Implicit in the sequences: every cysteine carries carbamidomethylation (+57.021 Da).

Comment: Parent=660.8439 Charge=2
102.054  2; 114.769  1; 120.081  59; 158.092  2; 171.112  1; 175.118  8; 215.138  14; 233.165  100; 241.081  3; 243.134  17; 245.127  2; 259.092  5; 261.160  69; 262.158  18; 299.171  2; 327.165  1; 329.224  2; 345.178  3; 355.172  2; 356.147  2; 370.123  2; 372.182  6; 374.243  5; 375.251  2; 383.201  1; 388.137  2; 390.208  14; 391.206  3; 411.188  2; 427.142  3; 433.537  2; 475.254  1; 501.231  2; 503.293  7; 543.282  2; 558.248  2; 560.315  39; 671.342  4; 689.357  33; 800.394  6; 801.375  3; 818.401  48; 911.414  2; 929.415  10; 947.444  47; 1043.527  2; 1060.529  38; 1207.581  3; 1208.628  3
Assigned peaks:
102.054  Imm-E
120.081  Imm-F
158.092  y1-NH3
171.112  internal GL
175.118  y1
215.138  internal LE-CO
233.165  a2
241.081  internal EE-H2O
243.134  internal LE
245.127  y2-NH3
259.092  internal EE
261.160  b2
299.171  internal GLQ
345.178  y6++
370.123  internal EEE-H2O
374.243  b3
388.137  internal EEE
390.208  y3
503.293  b4
543.282  y5-NH3
560.315  y5
671.342  y6-H2O
689.357  y6
800.394  b7-H2O
801.375  y7-NH3
818.401  b7
947.444  y8
1060.529  y9
1207.581  y10
Match: LFLEEEGLQSR
Probability correct: 0.99
Alternative assignments: -
Formula: C58H93N15O20; Calculated monoisotopic mass: 1319.6721 Da; Explained intensity: 89%; Cleavages seen: 9 of 10; From protein: Pyruvate oxidase (spxB, Q54970); Neutral mass: 1319.673 Da; Order taken from the database: Q9-S10

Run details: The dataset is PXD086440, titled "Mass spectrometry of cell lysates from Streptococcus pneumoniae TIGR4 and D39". Organisms in this study: Streptococcus pneumoniae TIGR4 and Streptococcus pneumoniae D39. Cell lysates of Streptococcus pneumoniae strains TIGR4, a TIGR4 prp deletion mutant and D39 were fractionated by size-exclusion chromatography to identify an unknown protease. Protein bands from SDS-PAGE of the collected fractions were excised and identified by LC-MS/MS. Filtered lysates separated on Superdex 75 SEC; fractions 4-5 concentrated (10 kDa cutoff), run on 12% SDS-PAGE, Coomassie-stained bands excised and trypsin-digested; LC-MS/MS on Q Exactive HF. Recorded for this sample: strain: D39; genotype: wild type; material: cell lysate; extract: size-exclusion fractions 4-5, >10 kDa, SDS-PAGE band. Cleaved with trypsin. MS/MS acquired on Q Exactive HF.